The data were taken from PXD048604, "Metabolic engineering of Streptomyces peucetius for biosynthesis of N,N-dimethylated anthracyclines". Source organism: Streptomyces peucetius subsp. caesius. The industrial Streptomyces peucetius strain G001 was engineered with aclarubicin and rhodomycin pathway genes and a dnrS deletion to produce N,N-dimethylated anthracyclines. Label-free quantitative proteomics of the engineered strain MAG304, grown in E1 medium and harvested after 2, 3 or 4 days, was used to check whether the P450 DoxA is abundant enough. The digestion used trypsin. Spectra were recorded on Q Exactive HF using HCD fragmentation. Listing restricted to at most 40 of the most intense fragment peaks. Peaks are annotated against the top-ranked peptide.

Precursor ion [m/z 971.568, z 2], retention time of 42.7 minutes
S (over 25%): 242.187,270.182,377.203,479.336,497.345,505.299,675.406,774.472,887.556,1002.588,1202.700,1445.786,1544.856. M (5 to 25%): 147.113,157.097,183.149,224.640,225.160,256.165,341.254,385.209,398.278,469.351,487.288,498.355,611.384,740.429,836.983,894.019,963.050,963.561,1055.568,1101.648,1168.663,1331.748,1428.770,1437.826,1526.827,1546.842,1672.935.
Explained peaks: y1 (147.113), b2 (157.097), a3 (242.187), b3 (270.182), VLK internal (341.254), y3 (377.203), DIVG internal (385.209), b4 (398.278), a5 (469.351), b5-H2O (479.336), y4-H2O (487.288), b5 (497.345), y4 (505.299), b6 (611.384), y6 (675.406), b7 (740.429), y7 (774.472), y15(2+) (836.983), y8 (887.556), precursor-NH3(2+) (963.050), y9 (1002.588), b10 (1055.568), y10 (1101.648), b11 (1168.663), y11 (1202.700), y12 (1331.748), y13-NH3 (1428.770), b14 (1437.826), y13 (1445.786), y14-H2O (1526.827), y14 (1544.856), y15 (1672.935)
Candidates, best first:
  GVLKVNETVDIVGIKTEK | 0.99
Formula: C86H152N22O28
Calculated mass: 1941.1146 Da
Organism: Streptomyces peucetius
Stretches of unproven order: G1-V2, G13-I14, T16-E17